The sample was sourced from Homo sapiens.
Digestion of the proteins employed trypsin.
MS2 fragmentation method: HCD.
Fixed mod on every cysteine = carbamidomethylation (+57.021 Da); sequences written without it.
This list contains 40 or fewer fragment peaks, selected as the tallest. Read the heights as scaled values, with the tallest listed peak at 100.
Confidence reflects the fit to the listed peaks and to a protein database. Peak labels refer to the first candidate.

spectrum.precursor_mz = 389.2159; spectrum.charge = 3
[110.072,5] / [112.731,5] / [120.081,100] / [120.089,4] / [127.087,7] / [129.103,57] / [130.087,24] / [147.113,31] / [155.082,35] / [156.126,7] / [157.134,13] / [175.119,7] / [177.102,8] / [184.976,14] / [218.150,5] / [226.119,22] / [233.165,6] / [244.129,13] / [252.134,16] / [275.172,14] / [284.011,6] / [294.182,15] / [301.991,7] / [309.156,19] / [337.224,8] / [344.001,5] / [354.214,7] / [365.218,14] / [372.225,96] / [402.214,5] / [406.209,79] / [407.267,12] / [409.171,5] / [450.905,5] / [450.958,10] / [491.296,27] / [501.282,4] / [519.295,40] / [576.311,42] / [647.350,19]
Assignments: 147.113 -> y1 +K, 218.150 -> y2 +A, 275.172 -> y3 +G, 372.225 -> y4 +P, 576.311 -> y6 +GF, 155.082 -> b2 +PG, 252.134 -> b3 +P, 406.209 -> b5 +PG, 519.295 -> b6 +L, 647.350 -> b8 +AG, 129.103 -> y1-H2O, 130.087 -> y1-NH3, 354.214 -> y4-H2O, 501.282 -> b6-H2O, 127.087 -> a2, 491.296 -> a6, 226.119 -> PGA internal, 309.156 -> GPPG internal, 365.218 -> PPGL internal, 120.081 -> imm(F)
Top candidate: PGPPGLAGFPGAK
Confidence in the match: 99%
PTMs: none | Molecular formula: C55H84N14O14 | Theoretical neutral mass: 1164.6291 Da | Source protein: Macrophage receptor MARCO (MARCO, Q9UEW3) | Position in protein: 285-297 | Taxon: Homo sapiens | Order not shown by the fragments: P1-G2, P4-G5